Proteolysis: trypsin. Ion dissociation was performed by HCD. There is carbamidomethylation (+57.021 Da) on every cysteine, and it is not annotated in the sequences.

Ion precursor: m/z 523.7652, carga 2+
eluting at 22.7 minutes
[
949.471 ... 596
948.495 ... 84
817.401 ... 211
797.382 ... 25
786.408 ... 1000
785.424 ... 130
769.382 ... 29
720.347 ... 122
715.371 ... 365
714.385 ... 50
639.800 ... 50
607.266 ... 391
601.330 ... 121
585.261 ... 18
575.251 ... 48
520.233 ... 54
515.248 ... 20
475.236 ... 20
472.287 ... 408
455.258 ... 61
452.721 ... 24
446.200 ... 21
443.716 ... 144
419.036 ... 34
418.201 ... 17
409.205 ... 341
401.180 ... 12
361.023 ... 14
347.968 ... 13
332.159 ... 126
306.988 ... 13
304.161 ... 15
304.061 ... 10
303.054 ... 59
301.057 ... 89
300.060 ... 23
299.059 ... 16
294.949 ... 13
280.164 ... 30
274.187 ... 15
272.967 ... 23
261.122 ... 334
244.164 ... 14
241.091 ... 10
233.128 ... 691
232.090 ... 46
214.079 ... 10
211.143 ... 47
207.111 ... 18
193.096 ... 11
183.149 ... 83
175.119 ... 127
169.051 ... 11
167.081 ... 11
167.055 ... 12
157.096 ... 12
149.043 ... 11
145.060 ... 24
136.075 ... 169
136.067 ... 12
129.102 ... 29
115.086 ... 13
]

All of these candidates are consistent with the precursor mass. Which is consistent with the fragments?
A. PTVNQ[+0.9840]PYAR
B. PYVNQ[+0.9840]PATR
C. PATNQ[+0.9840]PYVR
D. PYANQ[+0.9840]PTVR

The answer is D. The b and y ion matches total 3 for A, 5 for B, 4 for C and 11 for D.

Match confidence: 0.99
Interpreted peaks:
136.075	imm. Y
175.119	y1
233.128	a2
261.122	b2
274.187	y2
304.161	a3
332.159	b3
446.200	b4
455.258	y4-NH3
472.287	y4
475.236	y8 2+
515.248	p-NH3 2+
601.330	y5
715.371	y6
769.382	y7-NH3
786.408	y7
949.471	y8